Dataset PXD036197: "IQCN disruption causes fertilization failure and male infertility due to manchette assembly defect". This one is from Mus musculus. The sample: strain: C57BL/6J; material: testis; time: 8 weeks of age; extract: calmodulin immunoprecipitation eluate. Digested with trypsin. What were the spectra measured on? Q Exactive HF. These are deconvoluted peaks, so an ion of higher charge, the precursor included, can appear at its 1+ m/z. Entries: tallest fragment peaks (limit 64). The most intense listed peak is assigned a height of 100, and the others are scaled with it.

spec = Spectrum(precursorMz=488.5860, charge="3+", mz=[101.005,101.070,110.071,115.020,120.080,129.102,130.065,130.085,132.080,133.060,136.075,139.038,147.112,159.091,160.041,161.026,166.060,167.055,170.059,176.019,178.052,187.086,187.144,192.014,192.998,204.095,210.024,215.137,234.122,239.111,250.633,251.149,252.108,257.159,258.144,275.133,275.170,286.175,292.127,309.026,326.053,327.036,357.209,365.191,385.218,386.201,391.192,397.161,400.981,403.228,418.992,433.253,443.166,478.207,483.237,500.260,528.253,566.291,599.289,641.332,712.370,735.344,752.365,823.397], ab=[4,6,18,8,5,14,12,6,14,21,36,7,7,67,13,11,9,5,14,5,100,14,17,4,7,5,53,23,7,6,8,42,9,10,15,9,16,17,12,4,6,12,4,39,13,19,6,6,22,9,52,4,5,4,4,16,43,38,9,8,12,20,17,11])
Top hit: IHNYLAWYQQK
Certainty: high
Other possibilities: nothing close
PTMs: none
Molecular formula: C70H98N18O17
Theoretical neutral mass: 1462.7357 Da
Bond coverage: 9 of 10
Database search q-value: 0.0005
Measured neutral mass: 1462.736 Da
Specificity: one end was not made by the enzyme
Order not fixed by the main ion series: I1-H2
Peak identities:
imm(Q)	101.070
imm(H)	110.071
y1-H2O	129.102
y1-NH3	130.085
imm(Y)	136.075
y1	147.112
imm(W)	159.091
b2	251.149
internal HN	252.108
y2-H2O	257.159
y2-NH3	258.144
y4-NH3(2+)	275.133
y2	275.170
internal YQ	292.127
b3	365.191
y3-H2O	385.218
y3-NH3	386.201
y3	403.228
internal WYQ	478.207
a4	500.260
b4	528.253
y4	566.291
b5	641.332
b6	712.370
y5-NH3	735.344
y5	752.365